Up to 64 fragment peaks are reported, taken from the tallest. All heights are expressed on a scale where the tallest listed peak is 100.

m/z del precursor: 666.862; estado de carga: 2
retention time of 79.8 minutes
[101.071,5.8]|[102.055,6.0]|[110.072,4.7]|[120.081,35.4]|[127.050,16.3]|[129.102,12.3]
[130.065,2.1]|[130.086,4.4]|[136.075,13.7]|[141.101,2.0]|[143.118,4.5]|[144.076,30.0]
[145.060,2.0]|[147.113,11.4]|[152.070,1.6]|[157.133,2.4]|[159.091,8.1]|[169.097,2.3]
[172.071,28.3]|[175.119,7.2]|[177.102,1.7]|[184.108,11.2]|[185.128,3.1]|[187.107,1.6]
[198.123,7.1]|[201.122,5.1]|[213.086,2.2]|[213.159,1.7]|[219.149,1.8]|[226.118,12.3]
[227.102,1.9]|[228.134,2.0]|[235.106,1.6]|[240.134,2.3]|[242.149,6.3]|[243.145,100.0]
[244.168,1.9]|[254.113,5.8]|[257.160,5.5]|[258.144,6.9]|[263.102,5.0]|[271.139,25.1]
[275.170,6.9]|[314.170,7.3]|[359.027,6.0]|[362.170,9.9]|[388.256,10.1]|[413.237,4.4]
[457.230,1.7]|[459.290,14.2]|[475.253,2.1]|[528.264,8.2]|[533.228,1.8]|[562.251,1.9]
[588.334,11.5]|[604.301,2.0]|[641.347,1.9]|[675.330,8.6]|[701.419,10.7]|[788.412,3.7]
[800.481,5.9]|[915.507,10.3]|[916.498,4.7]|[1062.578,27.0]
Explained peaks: 243.145 a2; 120.081 F immonium; 144.076 a1; 172.071 b1; 1062.578 y9; 271.139 b2; 459.290 y4; 129.102 y1-H2O; 588.334 y5; 147.113 y1; 701.419 y6; 915.507 y8; 388.256 y3; 362.170 int VFD; 314.170 int IEA; 258.144 y2-NH3; 275.170 y2; 242.149 int LQ; 102.055 E immonium; 800.481 y7; 101.071 Q immonium; 254.113 b2-NH3; 257.160 y2-H2O; 263.102 int FD; 130.086 y1-NH3; 413.237 int VIEA; 185.128 int AL; 157.133 int AL-CO; 475.253 int FDVI; 533.228 b4; 213.159 int VI; 457.230 int DVIE; 235.106 int FD-CO
Match: [Carbamidomethyl]-NVFDVIEALQK
How sure: very likely, 85%
Runners-up: anything else (long shot, 15%)
Calculated mass: 1331.7085 Da; Explained intensity: 73%; Backbone bonds with an ion: 10 of 10; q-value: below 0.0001; Organism: Phaeodactylum tricornutum; Neutral mass: 1331.709 Da

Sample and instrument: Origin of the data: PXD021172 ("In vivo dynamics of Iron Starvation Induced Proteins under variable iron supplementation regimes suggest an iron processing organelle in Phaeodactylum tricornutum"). Biological source: Phaeodactylum tricornutum. Conditions of this sample: material: cells. Peptides were produced with trypsin as the protease. Acquisition instrument: Q Exactive Plus.